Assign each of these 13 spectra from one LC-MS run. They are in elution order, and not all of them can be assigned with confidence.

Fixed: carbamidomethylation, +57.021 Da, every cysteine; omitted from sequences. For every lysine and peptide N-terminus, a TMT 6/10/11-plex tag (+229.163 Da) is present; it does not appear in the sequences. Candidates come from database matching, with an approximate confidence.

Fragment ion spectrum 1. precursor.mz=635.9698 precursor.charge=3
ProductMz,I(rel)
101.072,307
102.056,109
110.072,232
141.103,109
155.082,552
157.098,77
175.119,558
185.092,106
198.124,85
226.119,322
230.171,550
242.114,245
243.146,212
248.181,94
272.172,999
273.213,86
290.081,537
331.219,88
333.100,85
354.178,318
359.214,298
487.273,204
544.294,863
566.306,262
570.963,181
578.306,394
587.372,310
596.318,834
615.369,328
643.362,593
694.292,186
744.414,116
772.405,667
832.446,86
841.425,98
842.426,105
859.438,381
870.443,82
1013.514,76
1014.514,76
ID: EQGVESPGAQPASS[Phospho]PR
Assignment confidence: likely
Not ruled out: EQGVESPGAQPAS[Phospho]SPR, long shot
The peaks do not settle the modification site.
Species: Mus musculus
Identified fragments (best match): 101.07 immonium Q; 102.06 immonium E; 155.08 PG internal; 157.10 GV internal; 175.12 y(1); 185.09 SP internal; 198.12 QP-28 internal; 226.12 QP internal; 230.17 whole tag; 242.11 SPG internal; 272.17 y(2); 331.22 a(1); 354.18 PGAQ internal; 359.21 b(1); 487.27 b(2); 544.29 b(3); 596.32 y(6)-98; 615.37 a(4); 643.36 b(4); 694.29 y(6); 744.41 a(5); 772.41 b(5); 841.43 b(6)-18; 842.43 b(6)-18 M+1; 859.44 b(6); 1013.51 b(8); 1014.51 b(8) M+1

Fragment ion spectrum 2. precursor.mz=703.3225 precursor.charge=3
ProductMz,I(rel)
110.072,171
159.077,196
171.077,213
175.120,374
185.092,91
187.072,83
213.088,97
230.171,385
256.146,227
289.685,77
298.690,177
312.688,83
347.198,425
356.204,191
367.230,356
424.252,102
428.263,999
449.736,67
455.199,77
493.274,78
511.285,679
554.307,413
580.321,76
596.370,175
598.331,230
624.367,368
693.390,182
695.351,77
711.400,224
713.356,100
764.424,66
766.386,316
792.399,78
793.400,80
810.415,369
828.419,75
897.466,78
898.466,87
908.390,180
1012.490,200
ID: HGSLSADDSTPDTS[Phospho]PGVR
Assignment confidence: very likely
Not ruled out: HGSLSADDSTPDT[Phospho]SPGVR, long shot
The peaks do not settle the modification site.
Error: +1.6 ppm
Species: Mus musculus
Identified fragments (best match): 110.07 immonium H; 159.08 SA internal; 175.12 y(1); 185.09 PD-28 internal; 187.07 AD internal; 213.09 PD internal; 230.17 whole tag; 256.15 b(3)^2+; 312.69 b(4)^2+; 347.20 b(5)-18^2+; 356.20 b(5)^2+; 367.23 b(1); 424.25 b(2); 428.26 y(4); 493.27 b(3)-18; 511.29 b(3); 596.37 a(4); 598.33 y(6)-98; 624.37 b(4); 693.39 b(5)-18; 711.40 b(5); 713.36 y(7)-98; 764.42 b(6)-18; 810.42 y(8)-98; 897.47 b(7); 898.47 b(7) M+1; 908.39 y(8); 1012.49 b(8)

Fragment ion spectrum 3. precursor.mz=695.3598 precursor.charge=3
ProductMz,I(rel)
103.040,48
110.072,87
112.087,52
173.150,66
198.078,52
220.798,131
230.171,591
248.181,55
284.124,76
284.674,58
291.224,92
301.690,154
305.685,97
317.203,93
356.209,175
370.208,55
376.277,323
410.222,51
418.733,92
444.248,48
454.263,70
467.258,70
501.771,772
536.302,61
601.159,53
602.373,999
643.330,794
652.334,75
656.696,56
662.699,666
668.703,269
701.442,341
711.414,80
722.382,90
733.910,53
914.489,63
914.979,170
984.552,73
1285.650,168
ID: SHREPPS[Phospho]PADVPEK
Assignment confidence: near certain
Error: +3.4 ppm
Species: Mus musculus
Identified fragments: 110.07 immonium H; 112.09 immonium R-17; 230.17 whole tag; 284.12 PAD internal; 301.69 y(3)^2+; 305.69 b(3)^2+; 317.20 b(1); 370.21 b(4)^2+; 376.28 y(1); 410.22 b(5)-17^2+; 418.73 b(5)^2+; 454.26 b(2); 467.26 b(6)^2+; 501.77 b(7)-98^2+; 602.37 y(3); 643.33 b(10)-98^2+; 662.70 parent-98^3+; 701.44 y(4); 722.38 b(4)-17; 984.55 y(7); 1285.65 b(10)-98

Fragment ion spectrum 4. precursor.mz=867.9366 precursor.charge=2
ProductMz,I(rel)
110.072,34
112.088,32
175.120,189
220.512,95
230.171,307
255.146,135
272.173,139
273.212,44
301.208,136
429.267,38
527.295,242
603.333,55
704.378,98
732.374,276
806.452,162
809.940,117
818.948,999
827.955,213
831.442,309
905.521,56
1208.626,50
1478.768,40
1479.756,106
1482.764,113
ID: AQSSEVPLS[Phospho]PASPR
Assignment confidence: near certain
Error: +2.0 ppm
Species: Mus musculus
Identified fragments: 112.09 immonium R-17; 175.12 y(1); 230.17 whole tag; 255.15 y(2)-17; 272.17 y(2); 273.21 a(1); 301.21 b(1); 429.27 b(2); 527.30 y(5); 603.33 b(4); 704.38 a(5); 732.37 b(5); 806.45 y(8)-98; 818.95 parent-98^2+; 831.44 b(6); 905.52 y(9)-98; 1208.63 y(12)-98

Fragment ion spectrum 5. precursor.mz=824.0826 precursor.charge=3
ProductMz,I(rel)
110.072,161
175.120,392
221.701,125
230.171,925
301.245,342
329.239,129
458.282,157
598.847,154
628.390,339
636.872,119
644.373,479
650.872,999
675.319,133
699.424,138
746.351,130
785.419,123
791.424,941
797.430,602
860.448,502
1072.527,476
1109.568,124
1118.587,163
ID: VEVAAPAHRGT[Phospho]PDTDLEVQR
Assignment confidence: very likely
Error: +1.8 ppm
Species: Mus musculus
Identified fragments: 110.07 immonium H; 175.12 y(1); 230.17 whole tag; 301.25 a(1); 329.24 b(1); 458.28 b(2); 628.39 b(4); 644.37 y(5); 650.87 b(11)-98^2+; 699.42 b(5); 791.42 parent-98^3+; 860.45 y(7); 1072.53 y(9)

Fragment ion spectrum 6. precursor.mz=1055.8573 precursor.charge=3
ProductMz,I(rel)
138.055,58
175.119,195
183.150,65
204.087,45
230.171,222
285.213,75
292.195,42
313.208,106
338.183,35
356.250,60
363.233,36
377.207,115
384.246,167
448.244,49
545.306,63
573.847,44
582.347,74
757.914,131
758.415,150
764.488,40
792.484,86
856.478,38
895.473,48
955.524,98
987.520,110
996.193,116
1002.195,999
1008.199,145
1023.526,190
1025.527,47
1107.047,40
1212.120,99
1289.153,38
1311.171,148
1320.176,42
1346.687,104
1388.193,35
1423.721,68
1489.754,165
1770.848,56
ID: M[Oxidation]APTPIPTRS[Phospho]PSDSSTASTPIAEQIER
Assignment confidence: toss-up
Not ruled out: M[Oxidation]APTPIPTRSPS[Phospho]DSSTASTPIAEQIER, long shot; M[Oxidation]APTPIPT[Phospho]RSPSDSSTASTPIAEQIER, long shot
The peaks do not settle the modification site.
Identified fragments (best match): 175.12 y(1); 230.17 whole tag; 377.21 b(1); 384.25 b(2)-64; 448.24 b(2); 582.35 b(4)-64; 792.48 b(6)-64; 856.48 b(6); 955.52 y(8); 1489.75 y(14); 1770.85 y(17)-18

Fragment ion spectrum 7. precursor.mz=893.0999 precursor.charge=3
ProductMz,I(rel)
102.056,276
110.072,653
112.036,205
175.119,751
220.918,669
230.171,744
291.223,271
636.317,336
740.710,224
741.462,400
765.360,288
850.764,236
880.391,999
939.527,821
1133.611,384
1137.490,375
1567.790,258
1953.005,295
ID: ENYEDQEPLVGHES[Phospho]PITLAAR
Assignment confidence: very likely
Error: +5.4 ppm
Species: Mus musculus
Identified fragments: 102.06 immonium E; 110.07 immonium H; 175.12 y(1); 230.17 whole tag; 636.32 b(3); 741.46 y(7); 765.36 b(4); 880.39 b(5); 939.53 y(9)-98; 1133.61 y(11)-98; 1137.49 b(7)

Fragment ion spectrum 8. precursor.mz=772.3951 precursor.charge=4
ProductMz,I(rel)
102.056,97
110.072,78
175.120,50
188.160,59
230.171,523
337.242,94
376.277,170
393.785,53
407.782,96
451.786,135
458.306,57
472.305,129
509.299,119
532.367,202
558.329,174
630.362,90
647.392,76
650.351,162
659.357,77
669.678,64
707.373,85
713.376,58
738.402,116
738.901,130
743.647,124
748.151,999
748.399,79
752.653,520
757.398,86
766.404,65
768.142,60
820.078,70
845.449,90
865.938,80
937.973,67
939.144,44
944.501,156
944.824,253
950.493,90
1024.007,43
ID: NKLEGDS[Phospho]DVDSELEDRVDGVK
Assignment confidence: near certain
Error: +2.8 ppm
Species: Mus musculus
Identified fragments: 102.06 immonium E; 230.17 whole tag; 376.28 y(1); 407.78 b(3)^2+; 451.79 y(6)^2+; 472.31 b(4)^2+; 509.30 y(7)^2+; 532.37 y(3); 558.33 b(6)^2+; 630.36 y(9)^2+; 647.39 y(4); 650.35 b(8)-98^2+; 738.40 y(11)^2+; 738.90 y(11)^2+ M+1; 757.40 b(10)-98^2+; 768.14 parent-17^4+; 845.45 y(13)^2+

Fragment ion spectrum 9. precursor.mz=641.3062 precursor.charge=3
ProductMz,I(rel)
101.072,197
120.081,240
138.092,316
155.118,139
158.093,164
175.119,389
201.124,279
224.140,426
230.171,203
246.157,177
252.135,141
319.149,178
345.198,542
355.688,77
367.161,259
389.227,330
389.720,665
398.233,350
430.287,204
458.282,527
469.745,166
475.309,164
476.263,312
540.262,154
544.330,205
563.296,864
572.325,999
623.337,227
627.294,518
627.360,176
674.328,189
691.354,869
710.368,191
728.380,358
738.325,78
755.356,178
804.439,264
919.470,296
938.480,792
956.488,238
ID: DLNS[Phospho]SIDLQSFM[Oxidation]AR
Assignment confidence: toss-up
Not ruled out: DLNSS[Phospho]IDLQSFM[Oxidation]AR, toss-up
The peaks do not settle the modification site.
Species: Mus musculus
Identified fragments (best match): 101.07 immonium Q; 120.08 immonium F; 158.09 y(1)-17; 175.12 y(1); 230.17 whole tag; 246.16 y(2); 345.20 b(1); 430.29 a(2); 458.28 b(2); 476.26 y(4)-64; 540.26 y(4); 544.33 a(3); 563.30 y(5)-64; 572.33 b(3); 627.29 y(5); 691.35 y(6)-64; 728.38 b(5)-98; 738.33 y(6)-17; 755.36 y(6); 804.44 y(7)-64; 919.47 y(8)-64; 956.49 b(7)-98

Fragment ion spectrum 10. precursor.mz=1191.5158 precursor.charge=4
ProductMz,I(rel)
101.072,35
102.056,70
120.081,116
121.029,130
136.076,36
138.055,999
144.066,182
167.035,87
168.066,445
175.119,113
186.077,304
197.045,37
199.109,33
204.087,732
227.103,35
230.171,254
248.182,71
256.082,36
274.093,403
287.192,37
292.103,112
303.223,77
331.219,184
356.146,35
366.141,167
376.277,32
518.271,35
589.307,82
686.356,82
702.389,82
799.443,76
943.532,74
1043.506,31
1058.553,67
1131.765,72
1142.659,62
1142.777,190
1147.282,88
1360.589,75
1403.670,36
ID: TPEELEDDSDFEQEDYDVRS[Phospho]RTS[Phospho]VQTEDDQLIAGQSAR
Assignment confidence: long shot
Not ruled out: TPEELEDDSDFEQEDYDVRSRT[Phospho]S[Phospho]VQTEDDQLIAGQSAR, long shot; TPEELEDDSDFEQEDYDVRS[Phospho]RT[Phospho]SVQTEDDQLIAGQSAR, long shot; TPEELEDDSDFEQEDY[Phospho]DVRSRTS[Phospho]VQTEDDQLIAGQSAR, long shot
The peaks do not settle the modification site.
Identified fragments (best match): 101.07 immonium Q; 102.06 immonium E; 120.08 immonium F; 136.08 immonium Y; 175.12 y(1); 230.17 whole tag; 303.22 a(1); 331.22 b(1); 356.15 PEE internal; 518.27 y(5); 589.31 y(6); 686.36 b(4); 702.39 y(7); 799.44 b(5); 943.53 y(9); 1043.51 b(7); 1058.55 y(10); 1360.59 b(10); 1403.67 y(13)

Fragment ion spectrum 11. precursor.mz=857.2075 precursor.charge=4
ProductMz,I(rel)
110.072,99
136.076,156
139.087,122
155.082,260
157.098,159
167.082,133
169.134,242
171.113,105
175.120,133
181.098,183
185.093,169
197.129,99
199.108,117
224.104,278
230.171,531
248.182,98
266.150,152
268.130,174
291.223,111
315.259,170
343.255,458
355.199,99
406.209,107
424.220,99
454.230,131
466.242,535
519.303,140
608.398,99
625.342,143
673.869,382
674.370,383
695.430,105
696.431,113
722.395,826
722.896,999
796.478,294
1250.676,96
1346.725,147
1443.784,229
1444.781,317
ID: LPPASTPTS[Phospho]PSSPGLSPVPPPDKVDGFSR
Assignment confidence: long shot
Not ruled out: LPPASTPTSPSSPGLS[Phospho]PVPPPDKVDGFSR, long shot; LPPASTPTSPSS[Phospho]PGLSPVPPPDKVDGFSR, long shot; LPPASTPTSPS[Phospho]SPGLSPVPPPDKVDGFSR, long shot
The peaks do not settle the modification site.
Species: Mus musculus
Identified fragments (best match): 155.08 PG internal; 157.10 PS-28 internal; 167.08 PS-18 internal; 169.13 PV-28 internal; 171.11 GL internal; 175.12 y(1); 181.10 TP-18 internal; 185.09 PS internal; 197.13 PV internal; 199.11 TP internal; 230.17 whole tag; 266.15 PPA internal; 315.26 a(1); 343.26 b(1); 355.20 SPGL internal; 454.23 PPAST internal; 466.24 y(4); 519.30 y(7)^2+; 608.40 b(4); 625.34 y(9)^2+; 673.87 y(10)^2+; 674.37 y(10)^2+ M+1; 695.43 b(5); 722.40 y(11)^2+; 722.90 y(11)^2+ M+1; 796.48 b(6); 1346.73 y(10); 1443.78 y(11); 1444.78 y(11) M+1

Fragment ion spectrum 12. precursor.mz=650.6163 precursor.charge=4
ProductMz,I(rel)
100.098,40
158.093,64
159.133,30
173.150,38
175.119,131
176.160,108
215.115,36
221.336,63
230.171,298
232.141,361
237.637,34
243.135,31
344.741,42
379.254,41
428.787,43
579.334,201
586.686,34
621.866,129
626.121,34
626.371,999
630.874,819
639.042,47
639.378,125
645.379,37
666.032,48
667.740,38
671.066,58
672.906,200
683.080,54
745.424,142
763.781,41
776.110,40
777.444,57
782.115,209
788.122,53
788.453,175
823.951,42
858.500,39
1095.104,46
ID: TKS[Phospho]VGEDEKLASLLEGR
Assignment confidence: very likely
Not ruled out: T[Phospho]KSVGEDEKLASLLEGR, long shot
The peaks do not settle the modification site.
Error: +4.7 ppm
Species: Mus musculus
Identified fragments (best match): 158.09 y(1)-17; 175.12 y(1); 215.12 y(2)-17; 230.17 whole tag; 232.14 y(2); 237.64 y(4)^2+; 344.74 b(2)^2+; 379.25 b(3)-98^2+; 428.79 b(4)-98^2+; 579.33 b(7)-98^2+; 626.12 parent-98^4+; 672.91 y(10)^2+; 745.42 y(7); 858.50 y(8)

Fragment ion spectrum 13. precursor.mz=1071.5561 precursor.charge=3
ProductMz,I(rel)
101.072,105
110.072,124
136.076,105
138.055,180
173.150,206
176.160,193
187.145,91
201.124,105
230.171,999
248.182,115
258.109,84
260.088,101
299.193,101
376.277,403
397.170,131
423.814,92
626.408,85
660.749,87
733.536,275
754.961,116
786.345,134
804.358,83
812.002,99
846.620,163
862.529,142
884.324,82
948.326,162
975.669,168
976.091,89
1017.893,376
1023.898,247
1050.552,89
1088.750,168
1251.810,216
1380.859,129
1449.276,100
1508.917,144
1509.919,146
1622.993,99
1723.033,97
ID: S[Phospho]M[Oxidation]DSSDLSDGAVTLQEYLELKK
Assignment confidence: very likely
Not ruled out: SM[Oxidation]DS[Phospho]SDLSDGAVTLQEYLELKK, long shot; SM[Oxidation]DSS[Phospho]DLSDGAVTLQEYLELKK, long shot
The peaks do not settle the modification site.
Error: +8.9 ppm
Species: Mus musculus
Identified fragments (best match): 101.07 immonium Q; 136.08 immonium Y; 230.17 whole tag; 260.09 SDG internal; 376.28 y(1); 397.17 b(1); 423.81 y(3)^2+; 626.41 y(6)^2+; 733.54 y(2); 754.96 y(8)^2+; 846.62 y(3); 884.32 b(6)-64; 948.33 b(6); 975.67 y(4); 1088.75 y(5); 1251.81 y(6); 1380.86 y(7); 1508.92 y(8); 1509.92 y(8) M+1; 1723.03 y(10)

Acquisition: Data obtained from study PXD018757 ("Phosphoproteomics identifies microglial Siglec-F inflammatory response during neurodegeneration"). The sample analysed here came from Mus musculus. Phosphoproteomics of mouse models of neurodegeneration (CK-p25, 5XFAD, Tau P301S) in hippocampus and cortex, compared with wild-type or control mice. TMT-multiplexed peptides were enriched for phosphotyrosine, MAPK/CDK substrate motifs or global phosphopeptides. Conditions of this sample: method: TMT labelled, phosphopeptide enrichment, LC-MS/MS. Proteins were cut into peptides with trypsin. Precursors were fragmented using HCD.